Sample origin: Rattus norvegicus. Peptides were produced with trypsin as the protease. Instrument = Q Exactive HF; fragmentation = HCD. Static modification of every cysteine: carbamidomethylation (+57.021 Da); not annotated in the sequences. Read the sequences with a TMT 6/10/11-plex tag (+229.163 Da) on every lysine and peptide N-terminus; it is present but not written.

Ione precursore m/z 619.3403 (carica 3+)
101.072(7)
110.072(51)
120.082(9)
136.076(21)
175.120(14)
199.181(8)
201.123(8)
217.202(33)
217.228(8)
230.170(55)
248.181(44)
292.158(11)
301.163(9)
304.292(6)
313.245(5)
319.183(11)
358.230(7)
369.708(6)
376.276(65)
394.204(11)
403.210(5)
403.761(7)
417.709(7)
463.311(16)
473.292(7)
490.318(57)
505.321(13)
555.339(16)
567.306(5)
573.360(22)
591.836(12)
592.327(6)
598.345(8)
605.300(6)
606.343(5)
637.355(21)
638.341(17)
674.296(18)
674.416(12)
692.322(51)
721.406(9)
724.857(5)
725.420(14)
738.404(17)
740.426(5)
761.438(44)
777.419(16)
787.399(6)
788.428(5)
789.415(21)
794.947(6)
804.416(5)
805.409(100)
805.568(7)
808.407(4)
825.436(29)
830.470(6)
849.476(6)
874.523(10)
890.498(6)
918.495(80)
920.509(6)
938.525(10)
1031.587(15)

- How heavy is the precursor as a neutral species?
  The neutral mass is 1854.999 Da, from (m/z − 1.00728) × 3.

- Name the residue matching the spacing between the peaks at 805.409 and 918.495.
  Peak-to-peak difference 113.086; matches leucine or isoleucine (L/I), residue mass 113.084.

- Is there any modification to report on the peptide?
  Yes; oxidation on M10.

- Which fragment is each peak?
  376.276 y1 +K; 490.318 y2 +N; 637.355 y3 +M[+15.9949]; 319.183 y3^2; 738.404 y4 +T; 369.708 y4^2; 825.436 y5 +S; 938.525 y6 +I; 358.230 b1 +Q; 605.300 b3 +SC; 692.322 b4 +S; 805.409 b5 +I; 918.495 b6 +L; 1031.587 b7 +I; 473.292 y2-17; 573.360 y3-64; 761.438 y5-64; 808.407 y5-17; 874.523 y6-64; 920.509 y6-18; 787.399 b5-18; 777.419 a5; 890.498 a6; 201.123 int SI; 101.072 Q immonium; 230.170 whole tag

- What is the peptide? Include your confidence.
  QSCSILISTM[+15.9949]NK (99%)

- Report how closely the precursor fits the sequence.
  m/z (calc) = 619.3389; error = +2.2 ppm.

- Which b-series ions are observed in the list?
  b1, b3, b4, b5, b6 and b7.

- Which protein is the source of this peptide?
  Dynactin subunit 1 (Dctn1, P28023), residues 890 to 901 (not unique: other genes encoding it, 1).